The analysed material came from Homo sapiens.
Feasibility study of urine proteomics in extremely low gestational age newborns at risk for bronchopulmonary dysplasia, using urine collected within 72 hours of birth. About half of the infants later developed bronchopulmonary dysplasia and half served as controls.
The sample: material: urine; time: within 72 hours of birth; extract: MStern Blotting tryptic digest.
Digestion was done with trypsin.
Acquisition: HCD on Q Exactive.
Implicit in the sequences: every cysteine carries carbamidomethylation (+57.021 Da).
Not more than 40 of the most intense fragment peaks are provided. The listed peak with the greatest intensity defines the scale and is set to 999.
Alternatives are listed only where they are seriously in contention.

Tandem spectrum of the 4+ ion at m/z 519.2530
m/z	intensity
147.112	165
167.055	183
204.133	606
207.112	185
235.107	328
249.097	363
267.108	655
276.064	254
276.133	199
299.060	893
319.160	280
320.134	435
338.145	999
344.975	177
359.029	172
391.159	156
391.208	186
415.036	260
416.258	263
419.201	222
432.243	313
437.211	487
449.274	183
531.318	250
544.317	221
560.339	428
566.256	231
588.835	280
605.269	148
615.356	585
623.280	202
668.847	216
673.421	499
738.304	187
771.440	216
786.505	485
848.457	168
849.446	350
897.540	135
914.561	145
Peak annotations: 147.112 is y1, 204.133 is y2, 249.097 is b2-H2O, 267.108 is b2, 276.064 is int. DC, 276.133 is int. FQ, 319.160 is y3, 320.134 is b3-H2O, 338.145 is b3, 391.159 is int. DFQ, 419.201 is b4-H2O, 432.243 is y4, 437.211 is b4, 449.274 is y8-NH3++, 531.318 is y9++, 560.339 is y5, 566.256 is b5, 588.835 is y10++, 605.269 is b6-H2O, 623.280 is b6, 668.847 is y11++, 673.421 is y6, 738.304 is b7, 786.505 is y7, 897.540 is y8-NH3, 914.561 is y8
Plausible peptides:
  EHAVEGDCDFQLLKLDGK	secure, 99%
Modifications: only the fixed ones | Calculated monoisotopic mass: 2072.9837 Da | Matched intensity: 67% | Bonds covered: 16 of 17 | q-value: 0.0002 | Source protein: Alpha-2-HS-glycoprotein (AHSG, P02765) | Location: 107-124 | Protein's organism: Homo sapiens | Precursor neutral mass: 2072.983 Da